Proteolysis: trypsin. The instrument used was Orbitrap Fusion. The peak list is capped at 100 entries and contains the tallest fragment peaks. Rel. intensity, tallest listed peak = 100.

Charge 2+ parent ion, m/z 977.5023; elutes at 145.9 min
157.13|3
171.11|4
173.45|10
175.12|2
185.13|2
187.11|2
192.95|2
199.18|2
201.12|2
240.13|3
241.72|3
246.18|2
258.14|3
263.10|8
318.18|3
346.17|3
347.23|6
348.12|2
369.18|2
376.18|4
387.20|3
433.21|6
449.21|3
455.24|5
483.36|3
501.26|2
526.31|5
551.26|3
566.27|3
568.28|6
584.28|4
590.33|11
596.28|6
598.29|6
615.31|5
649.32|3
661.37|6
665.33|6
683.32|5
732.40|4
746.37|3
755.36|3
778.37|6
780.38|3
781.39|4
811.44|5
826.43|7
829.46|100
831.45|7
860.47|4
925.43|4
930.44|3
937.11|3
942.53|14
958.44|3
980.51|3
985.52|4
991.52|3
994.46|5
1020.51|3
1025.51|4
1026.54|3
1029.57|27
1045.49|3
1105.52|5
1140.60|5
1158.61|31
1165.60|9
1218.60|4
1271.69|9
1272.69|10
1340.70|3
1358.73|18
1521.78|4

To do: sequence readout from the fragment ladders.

The precursor appears at m/z 977.5023 with charge 2+; its neutral mass is 1952.990 Da.

y ladder (C-terminus first), start = water + proton (19.018):
y2 246.18: +227.16 = a gap, perhaps K + V
y3 347.23: +101.05 = T
y5 590.33: +243.10 = a gap, perhaps D + Q, or E + N, or G + W
y6 661.37: +71.04 = A
y7 732.40: +71.03 = A
y8 829.46: +97.06 = P
y9 942.53: +113.07 = L/I
y10 1029.57: +87.04 = S
y11 1158.61: +129.04 = E
y12 1271.69: +113.08 = L/I
y13 1358.73: +87.04 = S
y14 1521.78: +163.05 = Y
Remainder from the last y ion to MH+: 432.22 = an unresolved gap

The b ladder begins at 1.007 (a proton) and is read from the N-terminus:
b2 171.11: +170.10 = a gap, perhaps A + V, or G + L/I
b3 318.18: +147.07 = F
b4 433.21: +115.03 = D
b5 596.28: +163.07 = Y
b(n) 925.43: +329.15 = an unresolved gap

Partial sequence: {170.10}FDYSLESLPAA{243.10}T{227.16}. L stands for leucine or isoleucine, which have the same mass.

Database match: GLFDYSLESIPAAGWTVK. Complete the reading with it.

GL accounts for the 170.10 gap (calc. 170.106).
GW accounts for the 243.10 gap (calc. 243.101).
VK accounts for the 227.16 gap (calc. 227.163).
Whole peptide: calculated 1952.988 Da, measured 1952.990.

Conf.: confident, 99%
Fragment annotation:
ion	m/z
y2	246.18
y3	347.23
y5	590.33
y6	661.37
y7	732.40
y8	829.46
y9	942.53
y10	1029.57
y11	1158.61
y12	1271.69
y13	1358.73
y14	1521.78
b2	171.11
b3	318.18
b4	433.21
b5	596.28
b8	925.43
y8-18	811.44
y11-18	1140.60
y13-18	1340.70
b7-18	778.37
b9-18	994.46
a5	568.28
int. SL	201.12
int. PAA	240.13
int. FD	263.10
int. LFD	376.18
int. WTV	387.20
int. PAAGWT	584.28
y12+i	1272.69